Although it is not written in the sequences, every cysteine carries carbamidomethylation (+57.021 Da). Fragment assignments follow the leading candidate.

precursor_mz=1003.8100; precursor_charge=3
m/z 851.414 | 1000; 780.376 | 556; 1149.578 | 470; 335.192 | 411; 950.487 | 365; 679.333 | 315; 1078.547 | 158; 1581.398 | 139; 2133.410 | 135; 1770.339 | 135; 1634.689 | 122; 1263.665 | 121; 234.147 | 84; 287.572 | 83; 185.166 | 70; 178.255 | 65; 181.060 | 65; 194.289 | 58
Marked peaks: y2 = 234.15, y3 = 335.19, y6 = 679.33, y7 = 780.38, y8 = 851.41, y9 = 950.49, y10 = 1078.55, y11 = 1149.58
Proposed peptide: ILGRNDDDSSEAMNDILAQVATNTETSK picked at isotope +1
Reliability: 0.80
Competing matches: -
Neutral mass: 3008.408 Da (M+1 peak)

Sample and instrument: Derived from Homo sapiens. Enzymatic digestion was performed using trypsin. Fragmentation = HCD.